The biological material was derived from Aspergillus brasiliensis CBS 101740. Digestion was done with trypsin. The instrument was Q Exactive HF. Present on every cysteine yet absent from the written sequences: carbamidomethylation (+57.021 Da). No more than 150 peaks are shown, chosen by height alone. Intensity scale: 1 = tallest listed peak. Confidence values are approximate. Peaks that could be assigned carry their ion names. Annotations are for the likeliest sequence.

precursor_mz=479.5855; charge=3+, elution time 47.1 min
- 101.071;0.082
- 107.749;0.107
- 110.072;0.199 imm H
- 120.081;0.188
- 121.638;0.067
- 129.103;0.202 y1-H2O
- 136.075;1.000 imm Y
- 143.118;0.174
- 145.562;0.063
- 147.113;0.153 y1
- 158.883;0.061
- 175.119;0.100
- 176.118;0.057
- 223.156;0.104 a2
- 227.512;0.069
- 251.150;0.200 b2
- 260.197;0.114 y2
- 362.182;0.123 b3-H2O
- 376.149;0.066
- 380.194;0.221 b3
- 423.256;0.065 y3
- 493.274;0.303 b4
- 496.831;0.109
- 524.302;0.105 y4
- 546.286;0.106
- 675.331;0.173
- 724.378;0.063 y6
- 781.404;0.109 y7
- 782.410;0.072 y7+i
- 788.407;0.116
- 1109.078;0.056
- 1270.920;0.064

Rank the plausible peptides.
HLELYGAETYIK - confident

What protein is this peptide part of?
Oxidoreductase molybdopterin-binding domain-containing protein (ASPBRDRAFT_173972, A0A1L9UNY7), residues 293 to 304.